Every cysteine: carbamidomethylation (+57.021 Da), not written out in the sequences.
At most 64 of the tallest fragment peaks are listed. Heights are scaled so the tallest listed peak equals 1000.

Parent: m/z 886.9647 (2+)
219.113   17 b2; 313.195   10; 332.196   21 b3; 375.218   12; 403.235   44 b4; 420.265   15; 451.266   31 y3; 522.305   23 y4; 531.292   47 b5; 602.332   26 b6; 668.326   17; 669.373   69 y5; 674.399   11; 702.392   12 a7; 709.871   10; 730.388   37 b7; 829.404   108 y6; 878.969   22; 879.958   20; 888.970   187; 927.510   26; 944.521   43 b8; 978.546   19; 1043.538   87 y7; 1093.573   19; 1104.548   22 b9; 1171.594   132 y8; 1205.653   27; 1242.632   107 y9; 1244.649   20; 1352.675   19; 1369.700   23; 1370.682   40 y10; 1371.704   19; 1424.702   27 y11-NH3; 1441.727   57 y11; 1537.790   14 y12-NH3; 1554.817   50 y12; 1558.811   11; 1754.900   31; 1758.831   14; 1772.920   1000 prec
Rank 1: FALAQAQK(hib)CFALYR (90%)
PTMs: hydroxyisobutyrylation on K8
Formula: C82H125N21O21S
Mass error: +3.9 ppm
Share of listed intensity explained: 79%
Bonds covered: 10 of 13

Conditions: The sample originates from Mus musculus. Sample details: material: kidney. Proteins were proteolysed with trypsin. Which instrument? timsTOF Pro. The software merged each recognised isotope cluster into one peak at charge 1.